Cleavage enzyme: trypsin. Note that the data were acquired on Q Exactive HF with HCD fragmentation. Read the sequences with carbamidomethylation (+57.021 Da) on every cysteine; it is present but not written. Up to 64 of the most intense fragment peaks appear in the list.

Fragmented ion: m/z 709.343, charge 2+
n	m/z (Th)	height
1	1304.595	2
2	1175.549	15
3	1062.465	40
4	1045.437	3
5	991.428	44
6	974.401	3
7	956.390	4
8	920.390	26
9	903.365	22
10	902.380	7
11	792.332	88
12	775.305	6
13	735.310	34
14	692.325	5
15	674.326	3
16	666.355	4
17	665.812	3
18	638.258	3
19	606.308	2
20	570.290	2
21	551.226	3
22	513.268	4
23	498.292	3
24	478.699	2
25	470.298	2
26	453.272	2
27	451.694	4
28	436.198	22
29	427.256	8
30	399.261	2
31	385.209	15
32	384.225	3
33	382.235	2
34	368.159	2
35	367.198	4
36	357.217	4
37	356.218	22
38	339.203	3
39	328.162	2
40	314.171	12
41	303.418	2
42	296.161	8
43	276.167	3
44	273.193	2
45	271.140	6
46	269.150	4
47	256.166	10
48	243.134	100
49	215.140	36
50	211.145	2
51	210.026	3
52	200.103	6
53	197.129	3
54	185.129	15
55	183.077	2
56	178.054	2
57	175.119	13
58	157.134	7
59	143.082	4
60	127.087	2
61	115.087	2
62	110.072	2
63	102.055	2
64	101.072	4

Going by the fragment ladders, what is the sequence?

The 2+ precursor ion, m/z 709.343, has neutral mass 1416.671 Da.

y ladder, starting at 19.018 for water plus a proton, read from the C-terminus:
y1 175.119: +156.101 = R
y2 276.167: +101.048 = T
y3 436.198: +160.031 = C(+57.02)
y4 551.226: +115.028 = D
y5 638.258: +87.032 = S
y6 735.310: +97.052 = P
y7 792.332: +57.022 = G
y8 920.390: +128.058 = Q
y9 991.428: +71.038 = A
y10 1062.465: +71.037 = A
y11 1175.549: +113.084 = L/I
y12 1304.595: +129.046 = E
MH+ minus the last y ion: 113.08 = L/I

The b series is read from the N-terminus and starts from a proton (1.007):
b2 243.134: +242.127 = a gap that could be E + L/I, or K + N
b3 356.218: +113.084 = L/I
b4 427.256: +71.038 = A
b5 498.292: +71.036 = A

For the matched peptide, IEIAAQGPSDCTR, the calculated mass is 1416.667 Da. The steps do not tell L from I, so the letters chosen there are not shown by the ladders.

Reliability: 99%
Annotated peaks: imm. Q 101.072; imm. E 102.055; AA-CO internal 115.087; AA internal 143.082; IA-CO internal 157.134; y1 175.119; IA internal 185.129; AQ internal 200.103; a2 215.140; b2 243.134; IAA internal 256.166; AAQ internal 271.140; y2 276.167; EIA-H2O internal 296.161; EIA internal 314.171; AAQG internal 328.162; b3 356.218; y6++ 368.159; IAAQ internal 384.225; EIAA internal 385.209; a4 399.261; b4 427.256; y3 436.198; y8-H2O++ 451.694; a5 470.298; b5 498.292; y4 551.226; y5 638.258; y6 735.310; y7-NH3 775.305; y7 792.332; y8-H2O 902.380; y8-NH3 903.365; y8 920.390; y9-NH3 974.401; y9 991.428; y10-NH3 1045.437; y10 1062.465; y11 1175.549; y12 1304.595